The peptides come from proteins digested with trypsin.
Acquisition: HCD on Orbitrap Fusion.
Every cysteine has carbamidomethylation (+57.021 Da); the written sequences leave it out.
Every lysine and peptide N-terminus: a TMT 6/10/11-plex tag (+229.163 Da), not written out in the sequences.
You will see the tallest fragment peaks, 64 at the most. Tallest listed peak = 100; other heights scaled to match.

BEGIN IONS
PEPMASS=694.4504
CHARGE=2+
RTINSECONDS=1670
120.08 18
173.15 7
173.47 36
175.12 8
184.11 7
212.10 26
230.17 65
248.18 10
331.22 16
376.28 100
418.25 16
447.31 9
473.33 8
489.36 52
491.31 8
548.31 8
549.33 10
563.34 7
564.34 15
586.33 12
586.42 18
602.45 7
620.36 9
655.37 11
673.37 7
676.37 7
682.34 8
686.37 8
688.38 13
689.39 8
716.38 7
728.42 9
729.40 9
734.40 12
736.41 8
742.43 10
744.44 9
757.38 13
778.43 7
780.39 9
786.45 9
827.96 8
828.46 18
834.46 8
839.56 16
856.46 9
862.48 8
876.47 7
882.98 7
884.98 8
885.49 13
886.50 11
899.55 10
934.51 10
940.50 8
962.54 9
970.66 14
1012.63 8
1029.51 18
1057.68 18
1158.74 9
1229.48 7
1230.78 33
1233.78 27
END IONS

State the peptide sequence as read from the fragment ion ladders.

The precursor appears at m/z 694.4504 with charge 2+; its neutral mass is 1386.886 Da.

y-ion ladder, read starting at the C-terminus, from H2O plus a proton (19.018):
y1 376.28: +357.26 = K(+229.16)
y2 489.36: +113.08 = L/I
y3 602.45: +113.09 = L/I
y(n) 970.66: +368.21 = residues not identified by this step
y(n) 1057.68: +87.02 = S
Final y -> MH+: 330.21 = T with the terminal +229.16

b fragments, read from the N-terminus, starting with one proton (1.007):
b1 331.22: +330.21 = T with the terminal +229.16
b2 418.25: +87.03 = S
b4 586.33: +168.08 = a gap that may be A + P (this step gives no order)
b5 673.37: +87.04 = S
b6 786.45: +113.08 = L/I
b7 899.55: +113.10 = L/I
b8 1012.63: +113.08 = L/I
MH+ less water exceeds the last b ion by 357.25, corresponding to K(+229.16)

From these steps alone: TS<gap 168.08>SLLLK. L is written for L/I.

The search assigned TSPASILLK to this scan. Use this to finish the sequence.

The gap of 168.08 is PA, calculated 168.090.
Whole peptide: calculated 1386.885 Da, measured 1386.886.

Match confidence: 99%
Assignments:
230.17 tag ion
331.22 b1
376.28 y1
418.25 b2
489.36 y2
586.33 b4
602.45 y3
655.37 b5-H2O
673.37 b5
786.45 b6
899.55 b7
970.66 y7
1012.63 b8
1057.68 y8